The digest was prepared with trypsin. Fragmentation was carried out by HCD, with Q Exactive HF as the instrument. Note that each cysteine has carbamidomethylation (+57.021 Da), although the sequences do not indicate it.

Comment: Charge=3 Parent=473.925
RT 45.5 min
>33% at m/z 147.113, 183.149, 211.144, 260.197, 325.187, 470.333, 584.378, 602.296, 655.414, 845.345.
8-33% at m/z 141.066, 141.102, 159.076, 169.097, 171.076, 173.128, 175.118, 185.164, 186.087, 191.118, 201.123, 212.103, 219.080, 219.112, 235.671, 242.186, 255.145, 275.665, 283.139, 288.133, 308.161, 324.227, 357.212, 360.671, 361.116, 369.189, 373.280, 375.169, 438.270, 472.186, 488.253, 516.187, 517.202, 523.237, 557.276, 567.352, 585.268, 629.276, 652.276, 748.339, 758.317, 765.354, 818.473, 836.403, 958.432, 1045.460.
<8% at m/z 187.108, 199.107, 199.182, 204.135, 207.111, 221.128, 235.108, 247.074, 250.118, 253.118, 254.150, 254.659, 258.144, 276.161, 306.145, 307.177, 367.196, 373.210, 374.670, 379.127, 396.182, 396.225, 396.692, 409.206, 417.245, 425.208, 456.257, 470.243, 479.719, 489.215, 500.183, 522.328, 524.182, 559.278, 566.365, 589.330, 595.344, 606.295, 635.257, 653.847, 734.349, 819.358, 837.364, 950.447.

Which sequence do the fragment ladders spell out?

Precursor: m/z 473.925; charge: 3+; neutral mass: 1418.753 Da.

Stepping through the y ions from the C-terminus, beginning from water plus a proton (19.018):
y1 147.113: +128.095 = K
y2 260.197: +113.084 = L/I
y3 373.280: +113.083 = L/I
y4 470.333: +97.053 = P
y5 584.378: +114.045 = N
y6 655.414: +71.036 = A
y7 818.473: +163.059 = Y
Step from the final y ion to the whole peptide (MH+): 601.29 = a gap (residues unknown)

Here is the b series, read from the N-terminus and starting from a proton (1.007):
b2 242.186: +241.179 = possibly K + L/I
b3 357.212: +115.026 = D
b4 488.253: +131.041 = M
b5 602.296: +114.043 = N
b6 765.354: +163.058 = Y
b7 836.403: +71.049 = A
b8 950.447: +114.044 = N

Result: <gap 241.179>DMNYANPLLK, incomplete where a mass is shown. Any L could be I.

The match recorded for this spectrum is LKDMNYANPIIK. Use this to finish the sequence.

241.179 Da is LK, whose residues add up to 241.179.
Peptide mass: 1418.759 Da (calculated).

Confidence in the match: 99%
Ion assignments: {"y1 +K": 147.113, "y2 +I": 260.197, "y3 +I": 373.280, "y4 +P": 470.333, "y4++": 235.671, "y5 +N": 584.378, "y6 +A": 655.414, "y7 +Y": 818.473, "y11++": 653.847, "b2 +LK": 242.186, "b3 +D": 357.212, "b4 +M": 488.253, "b5 +N": 602.296, "b6 +Y": 765.354, "b7 +A": 836.403, "b8 +N": 950.447, "y5-NH3": 567.352, "b4-H2O": 470.243, "b5-NH3": 585.268, "b6-NH3": 748.339, "b6-NH3++": 374.670, "internal ANP": 283.139, "internal PII": 324.227, "internal NPI": 325.187, "internal DMN": 361.116, "internal KDM": 375.169, "internal ANPI": 396.225, "internal NPII": 438.270, "internal KDMN": 489.215, "internal DMNY": 524.182}